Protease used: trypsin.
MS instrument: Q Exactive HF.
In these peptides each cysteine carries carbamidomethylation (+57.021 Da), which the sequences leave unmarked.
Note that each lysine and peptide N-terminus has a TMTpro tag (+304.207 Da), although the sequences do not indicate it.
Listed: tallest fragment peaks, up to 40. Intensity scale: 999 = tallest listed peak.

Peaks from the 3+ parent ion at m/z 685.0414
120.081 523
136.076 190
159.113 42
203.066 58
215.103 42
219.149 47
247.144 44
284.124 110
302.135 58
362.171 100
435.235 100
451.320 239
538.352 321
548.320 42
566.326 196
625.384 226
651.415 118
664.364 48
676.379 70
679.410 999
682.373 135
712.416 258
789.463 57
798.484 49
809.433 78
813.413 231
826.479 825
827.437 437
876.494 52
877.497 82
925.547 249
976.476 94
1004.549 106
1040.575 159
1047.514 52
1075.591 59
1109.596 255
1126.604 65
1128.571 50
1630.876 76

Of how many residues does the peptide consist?
Its length is 14 residues.

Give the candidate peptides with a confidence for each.
GFGIFVDSVDSSSK - firm, 99%

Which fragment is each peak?
679.410 is b4; 826.479 is b5; 120.081 is F immonium; 827.437 is y5; 538.352 is y2; 712.416 is y4; 1109.596 is b8-H2O; 925.547 is b6; 451.320 is y1; 625.384 is y3; 566.326 is b3; 1040.575 is b7; 651.415 is a4; 284.124 is int(VDS-H2O); 362.171 is int(FVD); 809.433 is y5-H2O; 302.135 is int(VDS); 203.066 is int(DS); 1128.571 is y8; 798.484 is a5; 219.149 is int(FV-CO); 247.144 is int(FV); 548.320 is b3-H2O; 215.103 is int(VD)